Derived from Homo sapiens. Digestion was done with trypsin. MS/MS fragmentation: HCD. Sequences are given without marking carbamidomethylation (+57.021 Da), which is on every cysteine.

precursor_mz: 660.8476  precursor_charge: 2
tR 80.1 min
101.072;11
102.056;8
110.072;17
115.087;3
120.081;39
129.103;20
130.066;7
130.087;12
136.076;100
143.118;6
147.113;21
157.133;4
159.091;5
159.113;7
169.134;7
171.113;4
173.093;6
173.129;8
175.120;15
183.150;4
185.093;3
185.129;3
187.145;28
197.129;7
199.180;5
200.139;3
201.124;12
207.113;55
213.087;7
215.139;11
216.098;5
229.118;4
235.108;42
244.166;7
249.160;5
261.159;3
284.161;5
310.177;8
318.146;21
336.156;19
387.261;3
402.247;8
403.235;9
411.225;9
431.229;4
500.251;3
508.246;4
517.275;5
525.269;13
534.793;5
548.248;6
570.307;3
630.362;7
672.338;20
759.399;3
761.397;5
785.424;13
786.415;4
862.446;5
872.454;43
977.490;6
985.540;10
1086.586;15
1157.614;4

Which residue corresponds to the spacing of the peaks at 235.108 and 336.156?
Observed difference: 101.048. Matching residue: threonine (T). Residue mass: 101.048.

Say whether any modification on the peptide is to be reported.
Negative.

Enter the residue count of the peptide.
Its length is 11 residues.

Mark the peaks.
120.081 is Imm-F, 129.103 is y(1)-18, 130.087 is y(1)-17, 136.076 is Imm-Y, 147.113 is y(1), 173.093 is int. AT, 173.129 is int. LS-28, 187.145 is int. TL-28, 197.129 is int. TL-18, 201.124 is int. LS, 207.113 is a(2), 215.139 is int. TL, 216.098 is int. NT, 235.108 is b(2), 261.159 is int. LF, 310.177 is y(2), 318.146 is b(3)-18, 336.156 is b(3), 411.225 is y(3), 431.229 is b(4)-18, 508.246 is y(4)-17, 525.269 is y(4), 534.793 is y(9)-18(2+), 570.307 is y(10)-18(2+), 672.338 is y(5), 785.424 is y(6), 872.454 is y(7), 985.540 is y(8), 1086.586 is y(9), 1157.614 is y(10)

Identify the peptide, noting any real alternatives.
YATLSLFNTYK
Match confidence: very strong